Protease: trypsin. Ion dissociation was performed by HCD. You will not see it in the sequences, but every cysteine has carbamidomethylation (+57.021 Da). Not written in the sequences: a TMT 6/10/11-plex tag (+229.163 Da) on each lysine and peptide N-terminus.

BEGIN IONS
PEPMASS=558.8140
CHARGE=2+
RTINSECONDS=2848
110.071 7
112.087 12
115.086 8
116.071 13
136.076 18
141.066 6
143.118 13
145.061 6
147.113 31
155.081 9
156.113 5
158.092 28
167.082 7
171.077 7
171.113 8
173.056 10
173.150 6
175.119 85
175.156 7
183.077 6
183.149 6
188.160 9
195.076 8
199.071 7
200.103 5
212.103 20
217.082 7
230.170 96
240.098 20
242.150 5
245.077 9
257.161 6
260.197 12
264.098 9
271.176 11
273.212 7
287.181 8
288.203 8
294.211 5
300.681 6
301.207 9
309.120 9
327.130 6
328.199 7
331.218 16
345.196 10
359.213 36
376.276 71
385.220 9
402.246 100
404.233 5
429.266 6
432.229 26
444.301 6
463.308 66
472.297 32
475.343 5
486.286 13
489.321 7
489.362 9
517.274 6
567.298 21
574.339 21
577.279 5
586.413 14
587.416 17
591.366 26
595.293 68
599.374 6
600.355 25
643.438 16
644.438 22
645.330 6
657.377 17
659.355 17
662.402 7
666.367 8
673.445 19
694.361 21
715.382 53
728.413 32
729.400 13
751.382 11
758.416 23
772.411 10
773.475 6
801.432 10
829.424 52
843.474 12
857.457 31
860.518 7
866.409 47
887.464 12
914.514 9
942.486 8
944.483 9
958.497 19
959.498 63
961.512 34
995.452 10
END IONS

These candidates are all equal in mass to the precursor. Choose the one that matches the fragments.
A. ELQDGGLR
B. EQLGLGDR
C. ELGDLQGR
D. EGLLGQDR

A
The b and y ions that match come to 12 for A, 6 for B, 5 for C and 3 for D.

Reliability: confident
Interpreted peaks:
Imm-R-NH3 112.087
y1-NH3 158.092
y1 175.119
tag ion 230.170
y2-NH3 271.176
y2 288.203
y3-NH3 328.199
a1 331.218
b1 359.213
y4-NH3 385.220
y4 402.246
a2 444.301
b2 472.297
y5 517.274
b3 600.355
y6 645.330
b4 715.382
y7 758.416
b5 772.411
a6 801.432
b6 829.424